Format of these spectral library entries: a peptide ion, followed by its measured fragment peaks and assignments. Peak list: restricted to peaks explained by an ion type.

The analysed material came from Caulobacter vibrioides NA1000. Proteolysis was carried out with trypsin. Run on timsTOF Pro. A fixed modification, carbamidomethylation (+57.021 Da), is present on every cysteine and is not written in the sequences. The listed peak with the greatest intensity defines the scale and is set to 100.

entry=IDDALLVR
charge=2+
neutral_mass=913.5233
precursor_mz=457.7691
|| ProductMz || relative abundance || label ||
|| 686.42 || 100 || y6+ ||
|| 801.45 || 83 || y7+ ||
|| 571.39 || 33 || y5+ ||
|| 500.36 || 32 || y4+ ||
|| 387.27 || 25 || y3+ ||
|| 415.18 || 14 || b4+ ||
|| 528.26 || 11 || b5+ ||
|| 344.14 || 7 || b3+ ||
|| 397.17 || 5 || b4-H2O+ ||
|| 783.44 || 5 || y7-H2O+ ||
|| 257.16 || 4 || y2-NH3+ ||
|| 302.10 || 3 || int(DDA) ||
|| 483.33 || 3 || y4-NH3+ ||
|| 413.24 || 3 || int(DALL) ||
|| 274.18 || 3 || y2+ ||
|| 370.24 || 2 || y3-NH3+ ||
|| 231.06 || 2 || int(DD) ||
|| 510.26 || 2 || b5-H2O+ ||
|| 201.13 || 2 || a2+ ||
|| 554.37 || 1 || y5-NH3+ ||
|| 722.42 || 1 || b7-H2O+ ||
ID confidence: high